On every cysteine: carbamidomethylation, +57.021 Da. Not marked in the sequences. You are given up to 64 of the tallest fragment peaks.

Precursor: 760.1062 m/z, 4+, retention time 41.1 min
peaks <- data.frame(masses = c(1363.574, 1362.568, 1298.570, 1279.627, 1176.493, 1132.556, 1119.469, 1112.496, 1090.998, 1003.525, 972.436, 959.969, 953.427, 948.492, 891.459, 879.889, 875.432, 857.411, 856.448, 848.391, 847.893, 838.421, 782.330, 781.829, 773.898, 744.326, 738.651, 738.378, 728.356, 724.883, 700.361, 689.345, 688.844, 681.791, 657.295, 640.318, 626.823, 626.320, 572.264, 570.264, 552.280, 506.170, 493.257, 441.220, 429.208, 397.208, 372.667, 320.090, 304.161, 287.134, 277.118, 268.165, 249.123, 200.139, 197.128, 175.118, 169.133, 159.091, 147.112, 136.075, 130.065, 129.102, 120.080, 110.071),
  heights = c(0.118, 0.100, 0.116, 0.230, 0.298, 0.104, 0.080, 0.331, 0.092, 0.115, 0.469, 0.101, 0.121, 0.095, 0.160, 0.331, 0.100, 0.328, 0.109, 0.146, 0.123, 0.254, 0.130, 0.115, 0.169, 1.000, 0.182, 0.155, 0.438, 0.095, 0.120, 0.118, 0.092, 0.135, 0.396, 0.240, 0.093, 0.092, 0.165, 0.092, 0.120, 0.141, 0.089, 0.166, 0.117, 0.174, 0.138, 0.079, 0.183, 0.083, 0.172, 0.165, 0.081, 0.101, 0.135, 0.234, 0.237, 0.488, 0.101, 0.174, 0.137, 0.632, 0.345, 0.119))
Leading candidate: KAQEDGVKFEFPVAEWGM[+15.9949]DLSSEHER
Probability: 0.99
Modifications: oxidation on M18
Formula: C133H197N35O45S
Share of listed intensity explained: 84%
Precursor neutral mass: 3036.396 Da
Fragment assignments:
mz,ion
110.07,imm H
120.08,imm F
159.09,imm W
169.13,internal PV-28
175.12,y1
197.13,internal PV
200.14,b2
268.17,internal PVA
277.12,y4-17(2+)
287.13,y2-17
304.16,y2
320.09,internal GM[+15.9949]D
372.67,y6(2+)
397.21,internal PVAE
429.21,y7(2+)
441.22,y3
493.26,b9-18(2+)
506.17,internal WGM[+15.9949]D
552.28,internal KFEF
570.26,y4
572.26,b5
640.32,b11(2+)
657.30,y5
681.79,y11(2+)
688.84,b12(2+)
689.35,b12(2+) iso1
700.36,a7
728.36,b7
738.38,b13(2+)
744.33,y6
773.90,b14(2+)
781.83,y13(2+)
782.33,y13(2+) iso1
838.42,b15(2+)
847.89,y15-64(2+)
848.39,y15-64(2+) iso1
856.45,b8
857.41,y7
879.89,y15(2+)
953.43,y16(2+)
959.97,b17(2+)
972.44,y8
1003.53,b9
1091.00,b19(2+)
1112.50,y10-64
1119.47,y9
1132.56,b10
1176.49,y10
1279.63,b11
1298.57,y11-64
1362.57,y11
1363.57,y11 iso1

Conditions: The sample under study is from Prevotella intermedia ATCC 25611 = DSM 20706. Conditions of this sample: strain: ATCC 25611; medium: brain-heart infusion and tryptic soy broth with hemin, vitamin K and cysteine; time: 24 h growth. The protein sample was treated with trypsin for digestion. The instrument was Orbitrap Fusion Lumos.